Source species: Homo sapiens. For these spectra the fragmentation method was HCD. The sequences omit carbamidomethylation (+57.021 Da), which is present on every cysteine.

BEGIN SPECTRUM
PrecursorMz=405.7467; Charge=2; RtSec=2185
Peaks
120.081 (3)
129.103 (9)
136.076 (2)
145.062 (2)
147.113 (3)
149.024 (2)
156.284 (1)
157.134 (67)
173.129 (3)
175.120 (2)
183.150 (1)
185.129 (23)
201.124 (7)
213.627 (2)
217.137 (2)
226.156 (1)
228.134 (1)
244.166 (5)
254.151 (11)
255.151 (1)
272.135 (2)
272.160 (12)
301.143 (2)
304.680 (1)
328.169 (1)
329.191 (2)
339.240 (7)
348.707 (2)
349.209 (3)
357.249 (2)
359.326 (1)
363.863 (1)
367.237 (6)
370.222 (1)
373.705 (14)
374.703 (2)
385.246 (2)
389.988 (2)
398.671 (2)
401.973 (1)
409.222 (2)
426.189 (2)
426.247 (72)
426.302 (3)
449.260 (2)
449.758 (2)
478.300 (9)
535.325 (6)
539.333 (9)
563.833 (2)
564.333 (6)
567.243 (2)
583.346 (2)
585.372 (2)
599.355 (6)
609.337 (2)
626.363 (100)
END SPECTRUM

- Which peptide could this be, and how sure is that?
  #1 AISLPGPR | firm, 99%

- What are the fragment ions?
  y6 (626.363) | y4 (426.247) | a2 (157.134) | b2 (185.129) | b3 (272.160) | b3-H2O (254.151) | y5 (539.333) | internal IS (201.124) | b4-H2O (367.237) | a3 (244.166) | internal IS-CO (173.129) | y6-NH3 (609.337) | y4^2 (213.627) | y4-NH3 (409.222) | a4 (357.249) | y3 (329.191) | y1 (175.120) | b4 (385.246) | y6-H2O^2 (304.680)

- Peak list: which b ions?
  b2, b3 and b4.

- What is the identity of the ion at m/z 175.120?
  The signal at m/z 175.120 is annotated y1: the last residue (R), charge 1+.

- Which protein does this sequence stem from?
  Cyclin-A2 (CCNA2, P20248), residues 131 to 138.

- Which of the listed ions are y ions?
  y1, y3, y4, y5 and y6.